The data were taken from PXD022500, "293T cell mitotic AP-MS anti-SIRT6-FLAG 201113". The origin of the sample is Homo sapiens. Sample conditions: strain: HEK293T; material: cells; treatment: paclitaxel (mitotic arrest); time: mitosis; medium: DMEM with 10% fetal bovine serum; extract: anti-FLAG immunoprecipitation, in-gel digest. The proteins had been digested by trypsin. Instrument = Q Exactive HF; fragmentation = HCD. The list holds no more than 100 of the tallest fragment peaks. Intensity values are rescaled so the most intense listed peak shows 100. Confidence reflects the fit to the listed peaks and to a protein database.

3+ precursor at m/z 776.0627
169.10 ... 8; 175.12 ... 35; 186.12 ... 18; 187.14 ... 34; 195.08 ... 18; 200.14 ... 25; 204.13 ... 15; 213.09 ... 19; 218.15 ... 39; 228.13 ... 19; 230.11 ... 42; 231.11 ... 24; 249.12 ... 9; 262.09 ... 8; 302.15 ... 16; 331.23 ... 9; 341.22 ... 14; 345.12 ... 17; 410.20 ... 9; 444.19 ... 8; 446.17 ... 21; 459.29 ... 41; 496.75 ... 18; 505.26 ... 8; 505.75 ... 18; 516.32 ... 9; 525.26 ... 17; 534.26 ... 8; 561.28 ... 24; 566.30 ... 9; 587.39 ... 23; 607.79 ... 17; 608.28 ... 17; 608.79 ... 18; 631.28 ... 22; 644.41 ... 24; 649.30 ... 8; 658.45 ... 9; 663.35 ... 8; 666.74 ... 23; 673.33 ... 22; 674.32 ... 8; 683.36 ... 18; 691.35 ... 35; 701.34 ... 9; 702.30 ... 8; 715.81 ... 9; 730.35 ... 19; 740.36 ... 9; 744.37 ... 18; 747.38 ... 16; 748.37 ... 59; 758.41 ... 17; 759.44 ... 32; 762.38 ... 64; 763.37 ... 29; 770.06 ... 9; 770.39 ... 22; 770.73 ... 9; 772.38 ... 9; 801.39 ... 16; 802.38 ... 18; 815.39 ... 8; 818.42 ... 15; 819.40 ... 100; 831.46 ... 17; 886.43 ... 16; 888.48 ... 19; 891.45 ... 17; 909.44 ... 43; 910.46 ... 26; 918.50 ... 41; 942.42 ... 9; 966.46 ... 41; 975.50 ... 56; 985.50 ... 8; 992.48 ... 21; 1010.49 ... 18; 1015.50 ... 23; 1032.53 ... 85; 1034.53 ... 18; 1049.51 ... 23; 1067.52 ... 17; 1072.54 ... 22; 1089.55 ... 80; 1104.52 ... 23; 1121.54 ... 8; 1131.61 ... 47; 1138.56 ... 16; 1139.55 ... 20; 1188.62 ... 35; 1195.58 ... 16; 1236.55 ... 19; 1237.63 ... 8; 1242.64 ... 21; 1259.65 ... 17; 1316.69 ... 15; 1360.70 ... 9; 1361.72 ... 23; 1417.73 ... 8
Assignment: K[Carbamidomethyl]TC[Carbamidomethyl]TTVAFTQVNSEDKGALAK, speculative, 35%; else [Carbamidomethyl]-KTC[Carbamidomethyl]TTVAFTQVNSEDKGALAK, speculative, 35%
Interpreted peaks, taking the likeliest candidate: 218.15 y2; 331.23 y3; 459.29 y5; 587.39 y6; 831.46 y8; 918.50 y9; 1032.53 y10; 1131.61 y11; 566.30 y11^2; 1259.65 y12; 1360.70 y13; 649.30 b5; 748.37 b6; 819.40 b7; 410.20 b7^2; 966.46 b8; 1067.52 b9; 534.26 b9^2; 1195.58 b10; 200.14 y2-H2O; 1015.50 y10-NH3; 1242.64 y12-NH3; 631.28 b5-H2O; 730.35 b6-H2O; 801.39 b7-H2O; 802.38 b7-NH3; 1049.51 b9-H2O; 525.26 b9-H2O^2; 770.06 precursor-H2O^3; 770.39 precursor-NH3^3